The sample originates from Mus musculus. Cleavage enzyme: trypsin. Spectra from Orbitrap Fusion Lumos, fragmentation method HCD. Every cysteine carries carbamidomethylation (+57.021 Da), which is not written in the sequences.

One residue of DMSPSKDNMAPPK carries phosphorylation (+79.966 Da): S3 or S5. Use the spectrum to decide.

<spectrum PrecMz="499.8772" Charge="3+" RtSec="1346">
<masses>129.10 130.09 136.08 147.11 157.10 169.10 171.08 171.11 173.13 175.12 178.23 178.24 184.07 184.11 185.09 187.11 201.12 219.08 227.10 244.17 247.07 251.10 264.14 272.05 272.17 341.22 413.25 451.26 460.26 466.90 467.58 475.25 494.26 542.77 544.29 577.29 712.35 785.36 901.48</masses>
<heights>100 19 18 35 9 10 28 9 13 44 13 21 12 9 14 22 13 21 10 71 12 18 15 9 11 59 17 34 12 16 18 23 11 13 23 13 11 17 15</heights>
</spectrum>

It sits on S3: DMS[Phospho]PSKDNMAPPK. The evidence from y9(2+) at 494.26 and y10(2+) at 542.77 fits S3 and not S5.

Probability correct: 0.98
Marked peaks: 129.10: y1-H2O | 130.09: y1-NH3 | 147.11: y1 | 171.11: y3(2+) | 219.08: a2 | 244.17: y2 | 247.07: b2 | 341.22: y3 | 494.26: y9(2+) | 542.77: y10(2+) | 577.29: y11-H3PO4(2+)